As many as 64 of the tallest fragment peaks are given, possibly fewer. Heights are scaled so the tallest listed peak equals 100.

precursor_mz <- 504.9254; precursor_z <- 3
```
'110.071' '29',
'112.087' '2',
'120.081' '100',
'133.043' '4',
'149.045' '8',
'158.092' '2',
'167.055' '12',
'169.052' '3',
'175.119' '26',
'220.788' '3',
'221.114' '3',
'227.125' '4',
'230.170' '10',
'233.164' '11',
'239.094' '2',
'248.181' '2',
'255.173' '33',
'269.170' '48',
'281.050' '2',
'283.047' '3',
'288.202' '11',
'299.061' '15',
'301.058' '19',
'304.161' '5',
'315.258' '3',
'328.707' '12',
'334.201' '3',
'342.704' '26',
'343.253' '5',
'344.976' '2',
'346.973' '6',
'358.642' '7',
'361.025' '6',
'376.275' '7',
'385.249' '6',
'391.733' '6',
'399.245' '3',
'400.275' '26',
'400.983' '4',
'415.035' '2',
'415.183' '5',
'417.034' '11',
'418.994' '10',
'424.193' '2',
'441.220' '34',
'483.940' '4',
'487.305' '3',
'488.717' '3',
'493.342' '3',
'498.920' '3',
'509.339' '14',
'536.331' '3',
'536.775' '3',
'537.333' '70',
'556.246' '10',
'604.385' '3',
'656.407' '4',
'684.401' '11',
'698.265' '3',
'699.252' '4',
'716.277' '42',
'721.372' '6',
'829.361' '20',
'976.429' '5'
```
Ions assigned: immonium H = 110.071, immonium R-NH3 = 112.087, immonium F = 120.081, immonium C(cam) = 133.043, y1-NH3 = 158.092, y1 = 175.119, y3++ = 221.114, whole tag = 230.170, b3++ = 269.170, y2 = 304.161, a1 = 315.258, b4++ = 342.704, b1 = 343.253, y5++ = 358.642, b5++ = 399.245, b2 = 400.275, y6++ = 415.183, y3-NH3 = 424.193, y3 = 441.220, y7++ = 488.717, parent-H2O+++ = 498.920, a3 = 509.339, b7++ = 536.775, b3 = 537.333, y4 = 556.246, a4 = 656.407, b4 = 684.401, y5-H2O = 698.265, y5-NH3 = 699.252, y5 = 716.277, y6 = 829.361, y7 = 976.429
Suggested sequence: (+229.16)-LGHFIC(+57.02)DHER - confident, 99%
Mods: a TMT 6/10/11-plex tag on the N-terminus and carbamidomethylation on C6 | Chemical formula: C63[13C]4H102N19[15N]O18S | Share of listed intensity explained: 70% | Bond coverage: 9 of 9 | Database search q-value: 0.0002 | Protein match: Uncharacterized protein (DQK91_03085, A0A6P1ZJE1) | Protein positions: 66-75 | Neutral mass: 1511.754 Da

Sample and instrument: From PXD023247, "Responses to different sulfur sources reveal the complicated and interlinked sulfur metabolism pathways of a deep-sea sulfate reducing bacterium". The sample was sourced from Oceanidesulfovibrio marinus. Proteolysis was carried out with trypsin. Tandem mass spectra were obtained on Q Exactive Plus by means of HCD fragmentation.